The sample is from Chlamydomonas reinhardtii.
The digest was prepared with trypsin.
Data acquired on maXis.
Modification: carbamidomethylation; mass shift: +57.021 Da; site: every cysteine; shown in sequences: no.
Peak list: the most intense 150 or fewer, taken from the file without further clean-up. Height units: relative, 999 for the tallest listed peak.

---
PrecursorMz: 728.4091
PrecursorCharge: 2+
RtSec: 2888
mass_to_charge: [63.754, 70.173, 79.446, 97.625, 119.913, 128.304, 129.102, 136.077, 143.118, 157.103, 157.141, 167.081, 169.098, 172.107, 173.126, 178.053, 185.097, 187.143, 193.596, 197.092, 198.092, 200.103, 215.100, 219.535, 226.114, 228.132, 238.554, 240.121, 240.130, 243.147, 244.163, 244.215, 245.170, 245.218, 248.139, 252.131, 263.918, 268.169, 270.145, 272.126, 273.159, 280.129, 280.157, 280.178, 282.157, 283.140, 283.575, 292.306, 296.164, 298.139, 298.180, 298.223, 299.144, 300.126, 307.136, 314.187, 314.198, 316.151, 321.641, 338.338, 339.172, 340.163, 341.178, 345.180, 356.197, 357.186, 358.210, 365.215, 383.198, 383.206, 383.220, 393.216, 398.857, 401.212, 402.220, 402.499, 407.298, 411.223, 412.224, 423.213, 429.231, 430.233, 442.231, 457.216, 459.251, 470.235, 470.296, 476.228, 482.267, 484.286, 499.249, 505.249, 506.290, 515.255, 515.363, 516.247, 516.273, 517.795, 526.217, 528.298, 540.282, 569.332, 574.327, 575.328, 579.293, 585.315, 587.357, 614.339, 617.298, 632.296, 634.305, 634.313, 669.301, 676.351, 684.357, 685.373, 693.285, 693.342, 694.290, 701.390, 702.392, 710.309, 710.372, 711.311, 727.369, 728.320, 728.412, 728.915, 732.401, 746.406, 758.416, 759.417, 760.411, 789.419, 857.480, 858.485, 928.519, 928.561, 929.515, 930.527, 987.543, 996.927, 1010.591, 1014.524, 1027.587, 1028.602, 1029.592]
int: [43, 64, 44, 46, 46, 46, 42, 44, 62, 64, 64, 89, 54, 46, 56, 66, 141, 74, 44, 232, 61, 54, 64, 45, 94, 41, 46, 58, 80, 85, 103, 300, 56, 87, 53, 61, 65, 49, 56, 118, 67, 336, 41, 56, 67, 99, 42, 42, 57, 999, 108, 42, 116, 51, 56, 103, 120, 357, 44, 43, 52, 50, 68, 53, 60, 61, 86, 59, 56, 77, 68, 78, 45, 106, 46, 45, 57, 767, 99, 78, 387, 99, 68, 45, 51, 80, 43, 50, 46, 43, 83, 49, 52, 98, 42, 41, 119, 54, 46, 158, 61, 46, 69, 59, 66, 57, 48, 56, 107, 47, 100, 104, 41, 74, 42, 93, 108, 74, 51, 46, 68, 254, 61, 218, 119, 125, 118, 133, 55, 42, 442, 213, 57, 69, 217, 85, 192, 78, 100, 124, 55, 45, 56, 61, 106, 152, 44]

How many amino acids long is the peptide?
15 residues in total.

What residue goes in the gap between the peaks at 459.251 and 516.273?
The residue matching the gap of 57.022 is glycine (G), residue mass 57.021.

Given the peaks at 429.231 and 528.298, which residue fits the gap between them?
The peaks are 99.067 apart, matching valine (V) with residue mass 99.068.

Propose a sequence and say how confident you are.
(ac)-ATTLVAVGGKGTNPK [0.99]

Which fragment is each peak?
y2 244.16; y3 358.21; y4 459.25; y5 516.27; y7 701.39; y8 758.42; y9 857.48; y10 928.52; y11 1027.59; b2 215.10; b3 316.15; b4 429.23; b5 528.30; y1-H2O 129.10; y3-NH3 341.18; y4-NH3 442.23; y5-NH3 499.25; y7-NH3 684.36; b2-H2O 197.09; b3-H2O 298.14; b4-H2O 411.22; precursor++ 728.41; internal AVG 228.13; internal KGTN 401.21; b3-H2O isotope 299.14; b4-H2O isotope 412.22; b4 isotope 430.23; precursor++ isotope 728.92; y8 isotope 759.42; y9 isotope 858.49; y10 isotope 929.52

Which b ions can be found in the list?
b2, b3, b4 and b5.